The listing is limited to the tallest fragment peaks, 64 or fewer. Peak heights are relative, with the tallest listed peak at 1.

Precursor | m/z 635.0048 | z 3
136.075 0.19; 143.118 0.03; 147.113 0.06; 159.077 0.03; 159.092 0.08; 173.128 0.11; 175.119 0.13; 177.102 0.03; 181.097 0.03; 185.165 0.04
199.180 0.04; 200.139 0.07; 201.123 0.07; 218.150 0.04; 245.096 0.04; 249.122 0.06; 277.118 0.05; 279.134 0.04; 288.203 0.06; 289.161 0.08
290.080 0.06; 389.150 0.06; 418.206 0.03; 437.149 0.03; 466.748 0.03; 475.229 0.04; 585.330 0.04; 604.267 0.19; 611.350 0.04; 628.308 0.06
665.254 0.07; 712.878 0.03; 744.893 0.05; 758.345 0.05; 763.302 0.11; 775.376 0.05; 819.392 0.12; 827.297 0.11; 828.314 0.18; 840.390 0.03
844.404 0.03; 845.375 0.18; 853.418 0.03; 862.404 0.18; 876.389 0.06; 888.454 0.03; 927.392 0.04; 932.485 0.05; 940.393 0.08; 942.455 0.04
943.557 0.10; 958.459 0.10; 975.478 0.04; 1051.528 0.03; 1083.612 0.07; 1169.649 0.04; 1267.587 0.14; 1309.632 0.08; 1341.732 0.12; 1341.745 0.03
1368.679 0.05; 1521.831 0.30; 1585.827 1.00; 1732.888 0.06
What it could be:
1. LGFPM(ox)ATPELRDEVLAK	99%
Elemental formula: C85H139N21O26S | From protein: Glycine--tRNA ligase alpha subunit (glyQ, Q9I7B7) | Species: Pseudomonas aeruginosa | Measured neutral mass: 1901.993 Da | Residues whose order the peaks leave open: L1-G2, A6-T7, P8-E9, L10-L15
Fragment matches:
136.075 0.19 "?"; 143.118 0.03 "a(2)"; 147.113 0.06 "y(1)"; 159.077 0.03 "?"; 159.092 0.08 "?"; 173.128 0.11 "?"; 175.119 0.13 "?"; 177.102 0.03 "?"; 181.097 0.03 "?"; 185.165 0.04 "?"
199.180 0.04 "?"; 200.139 0.07 "y(2)-H2O"; 201.123 0.07 "y(2)-NH3"; 218.150 0.04 "y(2)"; 245.096 0.04 "?"; 249.122 0.06 "?"; 277.118 0.05 "?"; 279.134 0.04 "?"; 288.203 0.06 "?"; 289.161 0.08 "?"
290.080 0.06 "?"; 389.150 0.06 "?"; 418.206 0.03 "?"; 437.149 0.03 "?"; 466.748 0.03 "?"; 475.229 0.04 "?"; 585.330 0.04 "y(10)^2+"; 604.267 0.19 "?"; 611.350 0.04 "?"; 628.308 0.06 "?"
665.254 0.07 "?"; 712.878 0.03 "?"; 744.893 0.05 "y(13)^2+"; 758.345 0.05 "?"; 763.302 0.11 "?"; 775.376 0.05 "?"; 819.392 0.12 "?"; 827.297 0.11 "?"; 828.314 0.18 "?"; 840.390 0.03 "?"
844.404 0.03 "?"; 845.375 0.18 "?"; 853.418 0.03 "?"; 862.404 0.18 "?"; 876.389 0.06 "?"; 888.454 0.03 "?"; 927.392 0.04 "?"; 932.485 0.05 "?"; 940.393 0.08 "?"; 942.455 0.04 "?"
943.557 0.10 "y(8)"; 958.459 0.10 "?"; 975.478 0.04 "?"; 1051.528 0.03 "?"; 1083.612 0.07 "?"; 1169.649 0.04 "y(10)"; 1267.587 0.14 "?"; 1309.632 0.08 "?"; 1341.732 0.12 "y(12)"; 1341.745 0.03 "?"
1368.679 0.05 "?"; 1521.831 0.30 "y(14)-CH4SO"; 1585.827 1.00 "y(14)"; 1732.888 0.06 "y(15)"

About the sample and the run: Material from Pseudomonas aeruginosa BWHPSA046 was analysed. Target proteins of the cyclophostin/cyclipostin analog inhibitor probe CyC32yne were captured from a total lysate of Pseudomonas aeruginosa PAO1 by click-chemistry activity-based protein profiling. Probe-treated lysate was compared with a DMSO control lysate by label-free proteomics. Conditions of this sample: strain: PAO1; material: total cell lysate; extract: streptavidin enrichment of desthiobiotin-clicked proteins. Proteolysis: trypsin. Instrument: Q Exactive Plus. Fragments with a clear isotope pattern were recalculated as singly charged ions.